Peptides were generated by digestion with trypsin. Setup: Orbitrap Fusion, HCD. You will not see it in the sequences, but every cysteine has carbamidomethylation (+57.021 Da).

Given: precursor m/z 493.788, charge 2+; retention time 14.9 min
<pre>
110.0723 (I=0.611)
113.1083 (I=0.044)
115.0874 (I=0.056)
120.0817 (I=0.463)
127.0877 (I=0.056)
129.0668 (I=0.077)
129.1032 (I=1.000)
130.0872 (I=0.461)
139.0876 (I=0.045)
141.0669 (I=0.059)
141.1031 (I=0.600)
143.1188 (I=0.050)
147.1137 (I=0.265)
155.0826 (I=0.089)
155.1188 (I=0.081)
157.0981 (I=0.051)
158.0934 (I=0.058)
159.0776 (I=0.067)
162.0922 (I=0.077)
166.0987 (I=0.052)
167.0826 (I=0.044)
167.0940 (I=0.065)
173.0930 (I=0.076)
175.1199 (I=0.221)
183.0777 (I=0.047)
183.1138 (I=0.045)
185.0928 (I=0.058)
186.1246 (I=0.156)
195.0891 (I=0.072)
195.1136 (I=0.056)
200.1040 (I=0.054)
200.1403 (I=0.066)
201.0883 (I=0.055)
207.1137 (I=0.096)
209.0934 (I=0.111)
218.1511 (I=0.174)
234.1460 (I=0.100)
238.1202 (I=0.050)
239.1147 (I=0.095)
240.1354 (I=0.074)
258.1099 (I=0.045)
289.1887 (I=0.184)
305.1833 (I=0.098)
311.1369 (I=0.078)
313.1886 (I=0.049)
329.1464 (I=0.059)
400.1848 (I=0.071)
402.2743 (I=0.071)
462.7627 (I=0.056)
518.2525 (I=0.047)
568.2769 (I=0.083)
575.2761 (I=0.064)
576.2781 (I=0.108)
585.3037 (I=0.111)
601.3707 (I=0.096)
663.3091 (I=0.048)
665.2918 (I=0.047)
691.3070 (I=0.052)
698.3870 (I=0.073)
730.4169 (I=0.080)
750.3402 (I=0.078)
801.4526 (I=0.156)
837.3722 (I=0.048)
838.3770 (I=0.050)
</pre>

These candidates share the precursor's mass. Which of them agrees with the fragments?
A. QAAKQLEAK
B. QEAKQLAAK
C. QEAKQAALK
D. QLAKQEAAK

B
Matching b and y ions: 3 for A, 8 for B, 5 for C and 5 for D.

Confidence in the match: almost certain
Fragment assignments: {"147.1137": "y1", "218.1511": "y2", "289.1887": "y3", "402.2743": "y4", "258.1099": "b2", "329.1464": "b3", "585.3037": "b5", "698.3870": "b6", "129.1032": "y1-H2O", "130.0872": "y1-NH3", "200.1403": "y2-H2O", "311.1369": "b3-H2O", "568.2769": "b5-NH3", "313.1886": "int(QLA)"}